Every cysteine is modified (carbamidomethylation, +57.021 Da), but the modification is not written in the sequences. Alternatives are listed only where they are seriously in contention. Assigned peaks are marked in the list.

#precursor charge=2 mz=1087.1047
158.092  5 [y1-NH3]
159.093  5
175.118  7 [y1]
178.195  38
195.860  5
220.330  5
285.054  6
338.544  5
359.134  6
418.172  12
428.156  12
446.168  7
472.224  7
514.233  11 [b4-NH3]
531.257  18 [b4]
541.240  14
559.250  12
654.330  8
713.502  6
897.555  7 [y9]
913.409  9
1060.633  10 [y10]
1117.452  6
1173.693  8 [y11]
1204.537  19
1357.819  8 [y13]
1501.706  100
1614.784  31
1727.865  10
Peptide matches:
  ICKEEGVLALYSGIAPALLR - 0.90
Precursor mass error: -1.3 ppm; Explained intensity: 19%; Cleavages seen: 6 of 19; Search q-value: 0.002; From protein: Brain mitochondrial carrier protein 1 (SLC25A14, O95258); Location: 94-113; Organism: Homo sapiens; Observed mass: 2172.195 Da; Order taken from the database: I1-E4, E5-V7, L8-A9, S12-L19

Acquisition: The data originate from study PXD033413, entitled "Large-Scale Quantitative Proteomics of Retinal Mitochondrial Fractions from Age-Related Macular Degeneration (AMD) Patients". The biological source of the sample is Homo sapiens. Recorded for this sample: material: retinal pigment epithelium, organelle-enriched fraction; clinical group: early AMD (Minnesota Grading System stage 2). Digested with trypsin. MS/MS acquired on Orbitrap Fusion Lumos.